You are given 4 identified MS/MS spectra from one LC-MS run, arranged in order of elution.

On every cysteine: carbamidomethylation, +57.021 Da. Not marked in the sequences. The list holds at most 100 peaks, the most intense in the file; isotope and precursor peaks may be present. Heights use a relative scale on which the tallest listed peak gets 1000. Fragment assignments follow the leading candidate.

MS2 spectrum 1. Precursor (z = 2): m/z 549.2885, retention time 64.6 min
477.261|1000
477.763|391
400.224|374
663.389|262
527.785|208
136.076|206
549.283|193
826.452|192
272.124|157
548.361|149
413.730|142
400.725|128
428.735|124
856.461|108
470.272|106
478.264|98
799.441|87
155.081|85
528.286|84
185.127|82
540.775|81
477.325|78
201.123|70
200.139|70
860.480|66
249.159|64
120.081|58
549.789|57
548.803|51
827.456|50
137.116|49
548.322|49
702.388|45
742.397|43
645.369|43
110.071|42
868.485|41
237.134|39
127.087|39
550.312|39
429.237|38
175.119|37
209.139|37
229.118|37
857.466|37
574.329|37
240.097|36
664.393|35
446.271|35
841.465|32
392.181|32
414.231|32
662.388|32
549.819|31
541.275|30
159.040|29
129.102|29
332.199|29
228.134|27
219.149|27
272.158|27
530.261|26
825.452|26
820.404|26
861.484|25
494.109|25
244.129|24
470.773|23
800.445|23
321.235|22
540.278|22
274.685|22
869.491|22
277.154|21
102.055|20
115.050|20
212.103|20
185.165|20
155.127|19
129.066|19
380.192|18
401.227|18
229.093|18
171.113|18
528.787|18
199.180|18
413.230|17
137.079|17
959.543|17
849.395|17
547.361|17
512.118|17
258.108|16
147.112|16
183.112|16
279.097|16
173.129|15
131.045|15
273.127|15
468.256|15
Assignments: y1 at 175.119; y4 at 446.271; y5 at 574.329; y6 at 645.369; y7 at 702.388; y8 at 799.441; y8(2+) at 400.224; y9 at 856.461; y9(2+) at 428.735; y10(2+) at 477.261; y10-H2O(2+) at 468.256; prec-H2O(2+) at 540.278; prec-NH3(2+) at 540.775; GPG internal at 212.103; SAL internal at 272.158; PGPGA internal at 380.192; y8(2+) 13C at 400.725; y8(2+) 13C2 at 401.227; y9(2+) 13C at 429.237; y10(2+) 13C at 477.763; y10(2+) 13C2 at 478.264; prec-NH3(2+) 13C at 541.275; y8 13C at 800.445; y9 13C at 857.466
Assignment: [Carbamyl]-TPGPGAQSALR
Conf.: secure, 99%

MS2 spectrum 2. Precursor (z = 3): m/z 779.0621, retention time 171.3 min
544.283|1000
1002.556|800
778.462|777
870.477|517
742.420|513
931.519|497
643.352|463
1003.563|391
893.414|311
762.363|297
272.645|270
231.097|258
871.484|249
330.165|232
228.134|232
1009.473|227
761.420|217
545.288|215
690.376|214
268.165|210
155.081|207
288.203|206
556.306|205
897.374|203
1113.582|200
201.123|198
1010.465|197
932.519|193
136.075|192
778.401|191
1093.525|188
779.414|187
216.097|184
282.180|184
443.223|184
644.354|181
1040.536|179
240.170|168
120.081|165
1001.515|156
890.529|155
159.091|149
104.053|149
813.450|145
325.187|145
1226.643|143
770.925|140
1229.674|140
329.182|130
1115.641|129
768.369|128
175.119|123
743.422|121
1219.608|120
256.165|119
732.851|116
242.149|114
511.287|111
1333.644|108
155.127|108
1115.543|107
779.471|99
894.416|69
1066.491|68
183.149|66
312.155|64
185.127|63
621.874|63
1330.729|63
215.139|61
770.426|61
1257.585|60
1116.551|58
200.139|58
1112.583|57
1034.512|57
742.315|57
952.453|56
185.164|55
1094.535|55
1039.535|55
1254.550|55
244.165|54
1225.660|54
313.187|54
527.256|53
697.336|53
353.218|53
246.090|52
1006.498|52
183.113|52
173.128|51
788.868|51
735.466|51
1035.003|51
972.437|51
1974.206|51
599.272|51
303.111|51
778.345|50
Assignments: y1 at 175.119; y5 at 544.283; y5(2+) at 272.645; y6 at 643.352; y7 at 742.420; y8 at 813.450; y9 at 870.477; y10 at 1001.515; b2 at 155.081; b3 at 268.165; b8 at 768.369; b11 at 1009.473; b13 at 1219.608; b14 at 1333.644; y5-NH3 at 527.256; a3 at 240.170; GAV internal at 228.134; NMG internal at 303.111; PIN internal at 325.187; imm. M at 104.053; y5 13C at 545.288; y6 13C at 644.354; y7 13C at 743.422; y9 13C at 871.484
Assignment: GPIPSGMQGPSPINMGAVVPQGSR at M+1
Conf.: probable, 90%

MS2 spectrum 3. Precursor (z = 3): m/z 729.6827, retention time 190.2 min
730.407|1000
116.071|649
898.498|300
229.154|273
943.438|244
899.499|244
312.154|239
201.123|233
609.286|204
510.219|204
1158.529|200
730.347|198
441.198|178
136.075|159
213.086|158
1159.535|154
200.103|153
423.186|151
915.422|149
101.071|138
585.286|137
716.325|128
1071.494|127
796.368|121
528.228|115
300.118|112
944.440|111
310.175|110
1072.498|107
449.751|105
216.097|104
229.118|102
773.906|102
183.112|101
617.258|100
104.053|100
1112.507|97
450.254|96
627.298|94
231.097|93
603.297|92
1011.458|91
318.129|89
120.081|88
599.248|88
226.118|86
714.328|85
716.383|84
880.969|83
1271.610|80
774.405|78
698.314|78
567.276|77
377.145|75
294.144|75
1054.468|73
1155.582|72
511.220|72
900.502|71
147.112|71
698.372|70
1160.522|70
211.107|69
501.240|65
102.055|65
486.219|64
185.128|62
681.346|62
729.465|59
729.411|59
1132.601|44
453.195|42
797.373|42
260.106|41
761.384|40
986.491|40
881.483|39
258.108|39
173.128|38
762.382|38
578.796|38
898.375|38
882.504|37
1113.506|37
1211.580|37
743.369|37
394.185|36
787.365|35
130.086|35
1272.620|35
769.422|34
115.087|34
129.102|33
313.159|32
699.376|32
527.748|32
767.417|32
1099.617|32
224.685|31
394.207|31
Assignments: y1 at 147.112; y2 at 310.175; y5 at 681.346; y6 at 796.368; y7 at 943.438; y8 at 1071.494; y9 at 1158.529; y10 at 1271.610; b2 at 229.118; b5 at 617.258; b6 at 716.325; b7 at 787.365; b8 at 915.422; y1-H2O at 129.102; y1-NH3 at 130.086; y8-NH3 at 1054.468; y10-H2O(2+) at 627.298; b2-H2O at 211.107; b5-H2O at 599.248; b6-H2O at 698.314; a1 at 102.055; a2 at 201.123; imm. Q at 101.071; imm. M at 104.053; imm. F at 120.081; imm. Y at 136.075; y6 13C at 797.373; y7 13C at 944.440; y8 13C at 1072.498; y9 13C at 1159.535; y10 13C at 1272.620
Assignment: EVMQEVAQLSQFDEELYK at M+1
Conf.: probable, 90%

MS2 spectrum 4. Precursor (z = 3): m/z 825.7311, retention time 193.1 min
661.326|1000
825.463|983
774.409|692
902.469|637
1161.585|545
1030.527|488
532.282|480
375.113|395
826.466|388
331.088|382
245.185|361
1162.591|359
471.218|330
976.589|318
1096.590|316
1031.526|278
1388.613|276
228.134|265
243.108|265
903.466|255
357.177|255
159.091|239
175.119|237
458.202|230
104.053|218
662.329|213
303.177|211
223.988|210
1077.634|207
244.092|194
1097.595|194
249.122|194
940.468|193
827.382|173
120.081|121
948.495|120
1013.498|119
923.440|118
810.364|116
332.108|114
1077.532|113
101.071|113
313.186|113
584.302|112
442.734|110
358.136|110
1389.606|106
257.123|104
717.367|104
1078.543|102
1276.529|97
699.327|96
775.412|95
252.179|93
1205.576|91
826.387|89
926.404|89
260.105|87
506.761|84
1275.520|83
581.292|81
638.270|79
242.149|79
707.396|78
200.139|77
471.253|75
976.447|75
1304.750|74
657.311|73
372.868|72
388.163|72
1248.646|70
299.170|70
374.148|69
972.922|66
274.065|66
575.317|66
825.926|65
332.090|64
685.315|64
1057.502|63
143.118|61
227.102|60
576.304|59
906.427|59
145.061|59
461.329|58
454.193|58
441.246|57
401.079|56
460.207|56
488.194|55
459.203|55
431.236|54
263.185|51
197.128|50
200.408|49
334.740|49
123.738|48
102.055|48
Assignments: y1 at 175.119; y2 at 303.177; y3 at 431.236; y4 at 532.282; y5 at 661.326; y6 at 774.409; y7 at 902.469; y8 at 1030.527; y9(2+) at 581.292; b2 at 228.134; b4 at 471.218; b5 at 584.302; b6 at 699.327; b7 at 827.382; b8 at 940.468; y7-H2O(2+) at 442.734; y8-NH3 at 1013.498; y8-H2O(2+) at 506.761; b4-NH3 at 454.193; b7-NH3 at 810.364; b8-NH3 at 923.440; a2 at 200.139; QL internal at 242.149; NQ internal at 243.108; NE internal at 244.092; QQ internal at 257.123; QM internal at 260.105; NEI internal at 357.177; NNE internal at 358.136; MNQ internal at 374.148; QMQ internal at 388.163; imm. Q at 101.071; imm. E at 102.055; imm. M at 104.053; y5 13C at 662.329; y6 13C at 775.412; y7 13C at 903.466; y8 13C at 1031.526
Assignment: INNEIDQLMNQMQQIETQQR at M+1
Conf.: probable, 90%

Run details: Sample origin: Homo sapiens. Sample details: material: cells; strain: 143B.TK- and its rho0 derivative (mixed); method: SILAC labelling, Q Exactive; silac mix: rho0 cells versus parental 143B.TK- cells. The peptides result from digestion with trypsin. Note that fragmentation was by HCD.